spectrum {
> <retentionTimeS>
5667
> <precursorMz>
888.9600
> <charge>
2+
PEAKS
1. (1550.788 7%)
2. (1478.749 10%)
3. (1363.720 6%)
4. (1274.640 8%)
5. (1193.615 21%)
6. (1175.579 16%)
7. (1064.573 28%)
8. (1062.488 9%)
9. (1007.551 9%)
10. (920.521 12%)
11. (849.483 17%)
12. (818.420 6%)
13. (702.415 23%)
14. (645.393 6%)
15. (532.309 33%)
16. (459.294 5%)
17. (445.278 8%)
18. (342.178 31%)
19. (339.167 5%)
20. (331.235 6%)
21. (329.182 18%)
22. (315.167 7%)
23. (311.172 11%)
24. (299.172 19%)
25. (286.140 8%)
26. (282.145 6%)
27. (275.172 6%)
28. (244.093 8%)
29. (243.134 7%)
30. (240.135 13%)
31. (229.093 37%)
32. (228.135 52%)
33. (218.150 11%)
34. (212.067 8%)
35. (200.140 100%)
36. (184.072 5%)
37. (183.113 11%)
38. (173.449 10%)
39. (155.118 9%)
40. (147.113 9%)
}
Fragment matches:
147.113 → y_1
218.150 → y_2
331.235 → y_3
445.278 → y_4
532.309 → y_5
645.393 → y_6
702.415 → y_7
849.483 → y_8
920.521 → y_9
1007.551 → y_10
1064.573 → y_11
1193.615 → y_12
1363.720 → y_14
1478.749 → y_15
228.135 → b_2
299.172 → b_3
282.145 → b_3-NH3
200.140 → a_2
243.134 → int. IE
244.093 → int. AN[+0.9840]G
286.140 → int. N[+0.9840]GI
315.167 → int. ISN
Match: NIAN[+0.9840]GIEGSAFGISNLAK
Reliability: 0.99
Next best: nothing close
Mods: deamidation on N4
Theoretical neutral mass: 1775.9054 Da
Precursor mass error: +0.0 ppm
Cleavages seen: 15 of 17
Observed mass: 1775.905 Da
Residues whose order the peaks leave open: N1-I2, G5-I6

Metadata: In terms of species, the sample is from Fusobacterium nucleatum subsp. nucleatum ATCC 23726. Peptides were produced with trypsin as the protease. The instrument was Orbitrap Fusion, and the fragmentation method was HCD.